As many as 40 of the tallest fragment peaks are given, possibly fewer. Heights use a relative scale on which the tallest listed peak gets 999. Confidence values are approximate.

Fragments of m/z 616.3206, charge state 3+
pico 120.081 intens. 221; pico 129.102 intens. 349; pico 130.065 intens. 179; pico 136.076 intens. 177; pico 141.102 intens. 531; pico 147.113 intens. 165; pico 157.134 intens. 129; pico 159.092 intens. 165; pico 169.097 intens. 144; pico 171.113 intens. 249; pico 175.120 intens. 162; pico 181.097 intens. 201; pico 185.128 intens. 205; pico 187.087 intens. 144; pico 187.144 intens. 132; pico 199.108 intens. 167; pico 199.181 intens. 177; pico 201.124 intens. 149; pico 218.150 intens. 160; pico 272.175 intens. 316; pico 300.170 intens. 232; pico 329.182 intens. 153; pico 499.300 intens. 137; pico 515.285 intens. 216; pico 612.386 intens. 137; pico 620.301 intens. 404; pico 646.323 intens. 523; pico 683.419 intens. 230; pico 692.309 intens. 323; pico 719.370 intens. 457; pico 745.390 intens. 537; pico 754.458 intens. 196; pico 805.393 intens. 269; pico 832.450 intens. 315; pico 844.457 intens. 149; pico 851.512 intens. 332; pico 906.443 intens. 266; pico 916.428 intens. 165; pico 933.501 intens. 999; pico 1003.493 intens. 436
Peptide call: KGE[+14.0157]SVMVVPTLSEEEAK
Reliability: 0.85
Close rivals: anything else (0.15)
Modified residues: methylation on E3 | Monoisotopic mass: 1845.9394 Da | Cleavages seen: 10 of 16 | Protein match: Peroxiredoxin-6 (Prdx6, O08709) | Position in protein: 183-199 | Measured neutral mass: 1845.940 Da
Ion assignments: {"129.102": "y1-H2O", "147.113": "y1", "169.097": "b2-NH3", "201.124": "y2-NH3", "218.150": "y2", "329.182": "b3", "515.285": "b5", "646.323": "b6", "692.309": "y6", "745.390": "b7", "805.393": "y7", "844.457": "b8", "906.443": "y8", "1003.493": "y9"}

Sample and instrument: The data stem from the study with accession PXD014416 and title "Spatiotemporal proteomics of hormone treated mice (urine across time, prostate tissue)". Source organism: Mus musculus. Experimental condition: material: prostate; treatment: untreated; time: 8 weeks. Proteins were proteolysed with trypsin. Instrument: Q Exactive, HCD.